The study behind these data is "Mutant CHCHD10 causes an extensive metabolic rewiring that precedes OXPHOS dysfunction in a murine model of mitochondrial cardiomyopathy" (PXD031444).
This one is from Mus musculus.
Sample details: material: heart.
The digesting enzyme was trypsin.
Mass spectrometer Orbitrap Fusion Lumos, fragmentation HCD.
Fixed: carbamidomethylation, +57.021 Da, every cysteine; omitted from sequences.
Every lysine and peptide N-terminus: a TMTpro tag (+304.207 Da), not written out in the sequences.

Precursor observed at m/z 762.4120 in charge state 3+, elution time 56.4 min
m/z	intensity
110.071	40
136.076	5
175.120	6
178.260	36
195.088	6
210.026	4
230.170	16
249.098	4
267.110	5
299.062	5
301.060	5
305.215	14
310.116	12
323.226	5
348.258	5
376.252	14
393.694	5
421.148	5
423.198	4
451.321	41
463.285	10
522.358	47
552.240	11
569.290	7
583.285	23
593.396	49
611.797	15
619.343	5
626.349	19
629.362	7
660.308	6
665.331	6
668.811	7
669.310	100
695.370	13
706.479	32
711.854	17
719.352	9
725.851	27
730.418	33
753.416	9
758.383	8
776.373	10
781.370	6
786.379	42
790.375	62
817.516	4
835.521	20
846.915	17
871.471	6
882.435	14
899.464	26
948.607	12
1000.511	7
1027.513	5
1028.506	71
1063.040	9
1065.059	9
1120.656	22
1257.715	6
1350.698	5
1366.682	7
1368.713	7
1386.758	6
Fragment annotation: y1 +K (451.32), y2 +A (522.36), y3 +A (593.40), y4 +L (706.48), y5 +E (835.52), y6 +L (948.61), y8 +GD (1120.66), y9 +H (1257.72), y9++ (629.36), y10 +E (1386.76), b1 +A (376.25), b2 +S (463.29), b3 +Y (626.35), b4 +C (786.38), b5 +I (899.46), b6 +E (1028.51), b7++ +H (583.29), b8++ +G (611.80), b9++ +D (669.31), b10++ +L (725.85), b11++ +E (790.38), b12++ +L (846.92), b13++ +A (882.44), y5-H2O (817.52), b9-H2O++ (660.31), b11-H2O++ (781.37), a1 (348.26), a4 (758.38), a5 (871.47), a6 (1000.51), internal-HG (195.09), internal-EH-H2O (249.10), internal-EH (267.11), internal-HGD (310.12), internal-HGDL (423.20), imm. H (110.07), imm. Y (136.08), cleaved tag (305.22)
Potential peptides:
- ASYCIEHGDLELAAK (99%)
Modified residues: only the fixed ones; Monoisotopic mass: 2284.2019 Da; Intensity explained: 76%; Bonds covered: 14 of 14; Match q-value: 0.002; From protein: MICOS complex subunit Mic60 (Immt, Q8CAQ8); Observed mass: 2284.214 Da; Residues the ladder does not order: none